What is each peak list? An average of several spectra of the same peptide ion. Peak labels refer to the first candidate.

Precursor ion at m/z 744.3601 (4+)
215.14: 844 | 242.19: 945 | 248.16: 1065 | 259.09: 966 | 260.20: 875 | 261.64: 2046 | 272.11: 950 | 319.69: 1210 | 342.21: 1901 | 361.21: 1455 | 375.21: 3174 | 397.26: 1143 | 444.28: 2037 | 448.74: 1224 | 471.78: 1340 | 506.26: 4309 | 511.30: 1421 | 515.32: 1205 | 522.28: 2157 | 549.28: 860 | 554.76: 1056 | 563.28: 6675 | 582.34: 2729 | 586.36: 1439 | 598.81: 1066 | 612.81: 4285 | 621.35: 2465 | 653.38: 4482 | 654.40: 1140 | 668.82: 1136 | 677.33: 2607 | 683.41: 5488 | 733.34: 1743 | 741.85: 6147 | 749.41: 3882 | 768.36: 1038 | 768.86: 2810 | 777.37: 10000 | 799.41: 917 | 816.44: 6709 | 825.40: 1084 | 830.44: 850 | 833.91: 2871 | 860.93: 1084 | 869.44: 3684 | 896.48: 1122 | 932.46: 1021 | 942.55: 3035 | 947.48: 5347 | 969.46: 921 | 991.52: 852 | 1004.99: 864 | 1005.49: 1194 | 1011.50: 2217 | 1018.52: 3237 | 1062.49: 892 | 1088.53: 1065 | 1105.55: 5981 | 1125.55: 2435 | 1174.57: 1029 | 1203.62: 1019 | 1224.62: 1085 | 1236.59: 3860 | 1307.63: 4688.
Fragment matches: 260.20 y(2) +LK, 397.26 y(3) +H, 511.30 y(4) +N, 582.34 y(5) +A, 653.38 y(6) +A, 816.44 y(7) +Y, 947.48 y(8) +M, 1018.52 y(9) +A, 1105.55 y(10) +S, 1236.59 y(11) +M, 1307.63 y(12) +A, 522.28 b(4), 261.64 b(4)++, 621.35 b(5) +V, 749.41 b(6) +Q, 375.21 b(6)++, 896.48 b(7) +F, 448.74 b(7)++, 1011.50 b(8) +D, 506.26 b(8)++, 242.19 y(2)-H2O, 799.41 y(7)-NH3, 1088.53 y(10)-NH3, 554.76 b(9)-H2O++, 668.82 b(11)-H2O++, 733.34 b(12)-H2O++, 768.86 b(13)-H2O++, 825.40 b(14)-H2O++, 860.93 b(15)-H2O++, 259.09 EE internal
Match: HRLDVQFDN[Deamidated]VEEAIAMSAMYAANHLK (prob. 95%)
Modified residues: deamidation on N9 | Monoisotopic mass: 2973.4113 Da | Intensity explained: 50% | Bonds covered: 16 of 25 | Protein's organism: Escherichia coli

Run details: Sampled organism(s): Escherichia coli. The fragmentation method was HCD.